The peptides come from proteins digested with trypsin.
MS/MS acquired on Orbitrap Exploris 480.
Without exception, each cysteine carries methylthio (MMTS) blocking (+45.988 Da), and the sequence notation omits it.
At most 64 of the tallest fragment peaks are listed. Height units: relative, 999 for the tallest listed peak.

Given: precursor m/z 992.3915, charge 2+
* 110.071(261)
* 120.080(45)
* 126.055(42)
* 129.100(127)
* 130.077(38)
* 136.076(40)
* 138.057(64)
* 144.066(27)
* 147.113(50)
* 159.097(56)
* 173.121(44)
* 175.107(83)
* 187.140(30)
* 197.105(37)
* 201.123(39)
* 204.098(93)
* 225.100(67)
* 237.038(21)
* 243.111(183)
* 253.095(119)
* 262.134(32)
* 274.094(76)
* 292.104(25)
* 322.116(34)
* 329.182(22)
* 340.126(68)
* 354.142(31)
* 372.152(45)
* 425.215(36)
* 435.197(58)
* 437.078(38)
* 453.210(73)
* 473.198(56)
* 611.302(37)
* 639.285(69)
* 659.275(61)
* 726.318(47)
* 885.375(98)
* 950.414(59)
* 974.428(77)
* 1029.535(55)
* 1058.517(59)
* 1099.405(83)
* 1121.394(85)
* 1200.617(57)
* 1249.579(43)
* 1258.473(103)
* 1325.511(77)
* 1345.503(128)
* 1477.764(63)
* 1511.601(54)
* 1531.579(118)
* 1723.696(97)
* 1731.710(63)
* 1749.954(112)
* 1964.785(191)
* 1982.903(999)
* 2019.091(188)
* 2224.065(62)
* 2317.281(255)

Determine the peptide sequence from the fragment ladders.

Neutral precursor mass: 1982.768 Da, from m/z 992.3915 at charge 2+.

y-ion series, C-terminus onward, starting at 19.018 (water plus a proton):
y2 243.111: +224.093 = a mass that would fit H + S
y3 372.152: +129.041 = E
y4 473.198: +101.046 = T
y5 659.275: +186.077 = W
y7 885.375: +226.100 = a mass that would fit E + P
y9 1121.394: +236.019 = a mass that would fit C(+45.99) + S
y11 1345.503: +224.109 = a mass that would fit H + S
y12 1531.579: +186.076 = W
y14 1731.710: +200.131 = a mass that would fit L/I + S, or T + V
From the end of the y ladder to the whole peptide (MH+): 252.07 = an unresolved gap

For the b series, read from the N-terminus and start from a proton (1.007):
b2 253.095: +252.088 = a mass that would fit D + H
b3 340.126: +87.031 = S
b4 453.210: +113.084 = L/I
b5 639.285: +186.075 = W
b6 726.318: +87.033 = S
b8 950.414: +224.096 = a mass that would fit H + S
b9 1099.405: +148.991 = C(+45.99)
b11 1325.511: +226.106 = a mass that would fit E + P
b12 1511.601: +186.090 = W

Across the two ladders, b 726.318 to the complement of y 1121.394: 137.07 = H
Across the two ladders, b 950.414 to the complement of y 1121.394: 87.03 = S

Partial sequence: {252.088}SLWSHSC{226.106}WTE{224.093}. Mass does not tell L from I, so L stands for either.

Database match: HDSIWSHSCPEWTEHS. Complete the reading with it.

HD weighs 252.086, for the gap of 252.088.
PE weighs 226.095, for the gap of 226.106.
HS weighs 224.091, for the gap of 224.093.
The whole peptide comes to 1982.768 Da, against 1982.768 measured.

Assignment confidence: secure
Fragment ions: 110.071 imm. H | 225.100 a2 | 243.111 y2 | 253.095 b2 | 322.116 b3-18 | 340.126 b3 | 354.142 y3-18 | 372.152 y3 | 425.215 a4 | 435.197 b4-18 | 453.210 b4 | 473.198 y4 | 639.285 b5 | 659.275 y5 | 726.318 b6 | 885.375 y7 | 950.414 b8 | 1099.405 b9 | 1121.394 y9 | 1258.473 y10 | 1325.511 b11 | 1345.503 y11 | 1511.601 b12 | 1531.579 y12 | 1723.696 b14-18 | 1731.710 y14